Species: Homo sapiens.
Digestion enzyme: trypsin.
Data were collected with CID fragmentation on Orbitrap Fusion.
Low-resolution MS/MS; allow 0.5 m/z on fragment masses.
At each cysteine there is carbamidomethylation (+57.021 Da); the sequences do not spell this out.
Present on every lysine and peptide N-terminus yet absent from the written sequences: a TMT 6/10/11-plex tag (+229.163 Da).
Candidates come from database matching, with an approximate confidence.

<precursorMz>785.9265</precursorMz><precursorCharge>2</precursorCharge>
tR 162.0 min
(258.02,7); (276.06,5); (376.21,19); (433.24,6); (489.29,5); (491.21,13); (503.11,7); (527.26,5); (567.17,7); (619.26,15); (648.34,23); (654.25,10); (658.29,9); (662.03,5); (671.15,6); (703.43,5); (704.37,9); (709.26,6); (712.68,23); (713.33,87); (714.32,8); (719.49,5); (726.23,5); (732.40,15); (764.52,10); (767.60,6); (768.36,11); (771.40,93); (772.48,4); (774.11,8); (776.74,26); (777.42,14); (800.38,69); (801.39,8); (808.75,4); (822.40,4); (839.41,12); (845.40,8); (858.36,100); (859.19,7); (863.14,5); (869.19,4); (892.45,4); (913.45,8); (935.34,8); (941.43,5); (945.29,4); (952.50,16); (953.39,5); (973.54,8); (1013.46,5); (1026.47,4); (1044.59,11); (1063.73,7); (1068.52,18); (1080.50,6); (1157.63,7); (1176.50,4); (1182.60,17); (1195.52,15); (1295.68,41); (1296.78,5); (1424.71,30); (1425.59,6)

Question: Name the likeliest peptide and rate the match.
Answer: GEELLSPLNLEQ (very high)

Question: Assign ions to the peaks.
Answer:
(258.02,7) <y(2)-18>; (276.06,5) <y(2)>; (376.21,19) <unassigned>; (433.24,6) <unassigned>; (489.29,5) <unassigned>; (491.21,13) <unassigned>; (503.11,7) <y(4)>; (527.26,5) <b(3)-18>; (567.17,7) <unassigned>; (619.26,15) <unassigned>; (648.34,23) <unassigned>; (654.25,10) <unassigned>; (658.29,9) <b(4)>; (662.03,5) <unassigned>; (671.15,6) <unassigned>; (703.43,5) <unassigned>; (704.37,9) <unassigned>; (709.26,6) <unassigned>; (712.68,23) <unassigned>; (713.33,87) <y(6)>; (714.32,8) <y(6) M+1>; (719.49,5) <unassigned>; (726.23,5) <unassigned>; (732.40,15) <unassigned>; (764.52,10) <unassigned>; (767.60,6) <unassigned>; (768.36,11) <unassigned>; (771.40,93) <b(5)>; (772.48,4) <b(5) M+1>; (774.11,8) <unassigned>; (776.74,26) <precursor-18(2+)>; (777.42,14) <unassigned>; (800.38,69) <y(7)>; (801.39,8) <y(7) M+1>; (808.75,4) <unassigned>; (822.40,4) <unassigned>; (839.41,12) <unassigned>; (845.40,8) <unassigned>; (858.36,100) <b(6)>; (859.19,7) <b(6) M+1>; (863.14,5) <unassigned>; (869.19,4) <unassigned>; (892.45,4) <unassigned>; (913.45,8) <y(8)>; (935.34,8) <unassigned>; (941.43,5) <unassigned>; (945.29,4) <unassigned>; (952.50,16) <unassigned>; (953.39,5) <unassigned>; (973.54,8) <unassigned>; (1013.46,5) <unassigned>; (1026.47,4) <y(9)>; (1044.59,11) <unassigned>; (1063.73,7) <unassigned>; (1068.52,18) <b(8)>; (1080.50,6) <unassigned>; (1157.63,7) <unassigned>; (1176.50,4) <unassigned>; (1182.60,17) <b(9)>; (1195.52,15) <unassigned>; (1295.68,41) <b(10)>; (1296.78,5) <b(10) M+1>; (1424.71,30) <b(11)>; (1425.59,6) <b(11) M+1>

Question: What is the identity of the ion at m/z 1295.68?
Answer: Ion: b(10). m/z: 1295.68. Corresponds to the first 10 residues (GEELLSPLNL), charge 1+.

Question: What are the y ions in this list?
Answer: y2, y4, y6, y7, y8 and y9.

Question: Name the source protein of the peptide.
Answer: Unconventional myosin-Ic (MYO1C, O00159), residues 362 to 373.